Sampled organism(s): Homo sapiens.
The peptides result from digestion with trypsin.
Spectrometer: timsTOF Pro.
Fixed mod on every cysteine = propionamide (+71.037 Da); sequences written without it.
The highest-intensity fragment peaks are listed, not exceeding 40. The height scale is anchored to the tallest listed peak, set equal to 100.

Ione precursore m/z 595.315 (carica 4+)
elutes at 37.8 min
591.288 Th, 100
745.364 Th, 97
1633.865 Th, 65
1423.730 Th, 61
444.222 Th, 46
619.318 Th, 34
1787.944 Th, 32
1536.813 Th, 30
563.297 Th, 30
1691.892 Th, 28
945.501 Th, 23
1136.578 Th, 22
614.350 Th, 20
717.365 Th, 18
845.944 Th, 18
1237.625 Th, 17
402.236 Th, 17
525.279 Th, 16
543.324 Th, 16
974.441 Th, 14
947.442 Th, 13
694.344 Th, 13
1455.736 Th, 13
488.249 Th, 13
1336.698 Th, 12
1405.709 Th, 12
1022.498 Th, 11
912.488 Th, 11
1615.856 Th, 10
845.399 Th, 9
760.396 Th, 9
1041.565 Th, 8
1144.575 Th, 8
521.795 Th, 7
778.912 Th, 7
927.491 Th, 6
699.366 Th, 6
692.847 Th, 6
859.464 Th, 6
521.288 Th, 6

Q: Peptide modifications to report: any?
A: No, none.

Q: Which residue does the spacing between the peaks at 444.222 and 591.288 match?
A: For a gap of 147.066, the match is phenylalanine (F), with residue mass 147.068.

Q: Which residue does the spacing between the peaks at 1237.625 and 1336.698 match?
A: The distance between the peaks is 99.073, which fits the residue mass of valine (V), 99.068.

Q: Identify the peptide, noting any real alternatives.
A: RASEFPGPLSVTSHGRPEAPGTK
ID confidence: 99%

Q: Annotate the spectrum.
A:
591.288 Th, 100 b5
745.364 Th, 97 b7
1633.865 Th, 65 y16
1423.730 Th, 61 y14
444.222 Th, 46 b4
619.318 Th, 34 y12++
1787.944 Th, 32 y18
1536.813 Th, 30 y15
563.297 Th, 30 a5
1691.892 Th, 28 ?
945.501 Th, 23 ?
1136.578 Th, 22 y11
614.350 Th, 20 ?
717.365 Th, 18 a7
845.944 Th, 18 y17++
1237.625 Th, 17 y12
402.236 Th, 17 y4
525.279 Th, 16 y10++
543.324 Th, 16 ?
974.441 Th, 14 ?
947.442 Th, 13 ?
694.344 Th, 13 ?
1455.736 Th, 13 ?
488.249 Th, 13 ?
1336.698 Th, 12 y13
1405.709 Th, 12 y14-H2O
1022.498 Th, 11 ?
912.488 Th, 11 y9
1615.856 Th, 10 y16-H2O
845.399 Th, 9 ?
760.396 Th, 9 y15-NH3++
1041.565 Th, 8 ?
1144.575 Th, 8 ?
521.795 Th, 7 ?
778.912 Th, 7 ?
927.491 Th, 6 ?
699.366 Th, 6 y7
692.847 Th, 6 ?
859.464 Th, 6 ?
521.288 Th, 6 ?

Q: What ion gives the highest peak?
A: That peak, m/z 591.288, is b5: the first 5 residues (RASEF), charge 1+.

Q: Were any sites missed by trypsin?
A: n = 1; after R1.